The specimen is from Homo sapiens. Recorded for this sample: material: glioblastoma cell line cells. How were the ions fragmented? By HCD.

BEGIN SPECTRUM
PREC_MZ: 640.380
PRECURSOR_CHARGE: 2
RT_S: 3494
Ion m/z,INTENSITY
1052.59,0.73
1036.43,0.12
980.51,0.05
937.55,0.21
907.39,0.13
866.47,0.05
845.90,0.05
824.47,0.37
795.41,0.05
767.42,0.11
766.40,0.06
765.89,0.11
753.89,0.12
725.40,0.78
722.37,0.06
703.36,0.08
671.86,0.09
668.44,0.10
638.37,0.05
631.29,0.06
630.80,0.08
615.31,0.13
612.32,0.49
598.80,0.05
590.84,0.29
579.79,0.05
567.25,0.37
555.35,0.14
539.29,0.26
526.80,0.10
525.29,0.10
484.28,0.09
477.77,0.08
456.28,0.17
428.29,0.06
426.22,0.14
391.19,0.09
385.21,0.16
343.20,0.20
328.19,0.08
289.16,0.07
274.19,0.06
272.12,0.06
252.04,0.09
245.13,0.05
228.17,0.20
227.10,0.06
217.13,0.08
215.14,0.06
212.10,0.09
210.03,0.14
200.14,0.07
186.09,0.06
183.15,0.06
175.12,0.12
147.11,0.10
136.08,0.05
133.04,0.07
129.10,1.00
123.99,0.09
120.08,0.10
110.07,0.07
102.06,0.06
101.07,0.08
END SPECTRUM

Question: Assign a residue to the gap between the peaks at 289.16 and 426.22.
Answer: The separation is 137.06, consistent with histidine (H) at residue mass 137.06.

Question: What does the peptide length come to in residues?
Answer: Residue count: 11.

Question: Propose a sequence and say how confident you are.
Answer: VKDLVLSVHNR
Estimated confidence: 99%

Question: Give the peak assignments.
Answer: 110.07 is imm. H; 175.12 is y1; 228.17 is b2; 289.16 is y2; 328.19 is DLV internal; 343.20 is b3; 426.22 is y3; 428.29 is a4; 456.28 is b4; 525.29 is y4; 526.80 is y9(2+); 555.35 is b5; 590.84 is y10(2+); 612.32 is y5; 668.44 is b6; 725.40 is y6; 824.47 is y7; 937.55 is y8; 1052.59 is y9

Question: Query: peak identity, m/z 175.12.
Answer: Peak m/z 175.12 -> y1: the last residue (R), charge 1+.